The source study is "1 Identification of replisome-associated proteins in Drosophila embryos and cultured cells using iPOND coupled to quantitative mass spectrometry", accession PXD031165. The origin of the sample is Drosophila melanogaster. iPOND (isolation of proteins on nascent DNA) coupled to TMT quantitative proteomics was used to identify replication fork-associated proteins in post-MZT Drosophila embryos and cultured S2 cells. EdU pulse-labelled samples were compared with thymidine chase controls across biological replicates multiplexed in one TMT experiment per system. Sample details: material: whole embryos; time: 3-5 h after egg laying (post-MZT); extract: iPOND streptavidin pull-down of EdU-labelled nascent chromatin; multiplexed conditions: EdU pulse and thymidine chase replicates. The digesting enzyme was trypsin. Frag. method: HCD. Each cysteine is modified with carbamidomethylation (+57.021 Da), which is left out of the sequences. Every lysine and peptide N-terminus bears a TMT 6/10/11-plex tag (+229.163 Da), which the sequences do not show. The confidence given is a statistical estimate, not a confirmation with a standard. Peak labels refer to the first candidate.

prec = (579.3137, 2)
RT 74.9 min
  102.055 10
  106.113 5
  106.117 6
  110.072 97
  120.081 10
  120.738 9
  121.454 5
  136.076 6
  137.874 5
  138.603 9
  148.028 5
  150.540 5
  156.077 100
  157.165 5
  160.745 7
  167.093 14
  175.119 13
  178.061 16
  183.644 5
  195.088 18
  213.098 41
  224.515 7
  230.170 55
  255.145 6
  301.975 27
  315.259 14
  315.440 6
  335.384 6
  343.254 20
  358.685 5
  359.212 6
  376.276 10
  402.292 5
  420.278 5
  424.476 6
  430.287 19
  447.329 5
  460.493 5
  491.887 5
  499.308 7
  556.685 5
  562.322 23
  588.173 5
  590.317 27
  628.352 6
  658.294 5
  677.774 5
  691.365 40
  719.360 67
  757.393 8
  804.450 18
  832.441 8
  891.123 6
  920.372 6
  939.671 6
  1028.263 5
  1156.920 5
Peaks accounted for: [(156.077, "y(1)"), (110.072, "immonium H"), (719.360, "b(4)"), (230.170, "tag ion"), (213.098, "y(2)"), (691.365, "a(4)"), (590.317, "b(3)"), (562.322, "a(3)"), (343.254, "b(1)"), (430.287, "b(2)"), (804.450, "a(5)"), (195.088, "y(2)-H2O"), (315.259, "a(1)"), (102.055, "immonium E"), (832.441, "b(5)"), (402.292, "a(2)")]
Putative peptide: LSCELLGH
Est. probability: 99%
Calculated monoisotopic mass: 1156.6113 Da; Mass error: +1.3 ppm; Bonds covered: 7 of 7; Species: Drosophila melanogaster; Peptide ends: one end was not made by the enzyme; Order not shown by the fragments: none